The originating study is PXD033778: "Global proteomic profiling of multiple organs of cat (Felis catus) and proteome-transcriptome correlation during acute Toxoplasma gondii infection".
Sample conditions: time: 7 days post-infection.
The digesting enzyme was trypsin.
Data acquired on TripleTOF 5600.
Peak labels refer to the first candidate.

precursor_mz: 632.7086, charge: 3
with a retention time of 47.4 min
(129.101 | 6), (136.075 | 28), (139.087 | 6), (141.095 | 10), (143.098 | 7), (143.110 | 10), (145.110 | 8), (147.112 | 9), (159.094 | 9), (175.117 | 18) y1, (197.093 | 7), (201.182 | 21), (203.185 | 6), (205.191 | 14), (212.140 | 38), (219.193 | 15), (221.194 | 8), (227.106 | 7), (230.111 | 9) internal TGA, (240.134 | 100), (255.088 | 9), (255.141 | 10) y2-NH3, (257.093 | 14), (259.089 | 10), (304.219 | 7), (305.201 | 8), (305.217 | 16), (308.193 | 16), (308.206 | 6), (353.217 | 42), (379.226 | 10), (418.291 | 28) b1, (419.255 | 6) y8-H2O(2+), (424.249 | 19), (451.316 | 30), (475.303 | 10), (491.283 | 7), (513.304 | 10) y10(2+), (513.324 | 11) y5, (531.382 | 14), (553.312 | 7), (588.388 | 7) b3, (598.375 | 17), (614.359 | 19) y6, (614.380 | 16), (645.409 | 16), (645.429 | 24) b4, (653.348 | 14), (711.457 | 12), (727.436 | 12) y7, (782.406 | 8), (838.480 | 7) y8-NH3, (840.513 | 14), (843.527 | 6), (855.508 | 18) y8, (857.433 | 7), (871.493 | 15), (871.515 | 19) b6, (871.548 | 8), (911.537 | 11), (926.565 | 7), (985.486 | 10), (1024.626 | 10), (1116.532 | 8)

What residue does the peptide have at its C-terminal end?
Arginine (R).

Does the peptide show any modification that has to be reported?
Yes. Modification entry: an iTRAQ 8-plex tag on the N-terminus.

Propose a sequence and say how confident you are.
[+304.2054]-LGLGPEVAQITGALPR
Est. probability: 0.99
Alternatives: none

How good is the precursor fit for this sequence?
That is an error of -5.7 ppm, since the calculated m/z is 632.7122.

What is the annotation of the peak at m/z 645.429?
m/z 645.429: b4, the first 4 residues (LGLG), charge 1+.

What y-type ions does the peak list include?
y1, y5, y6, y7, y8 and y10.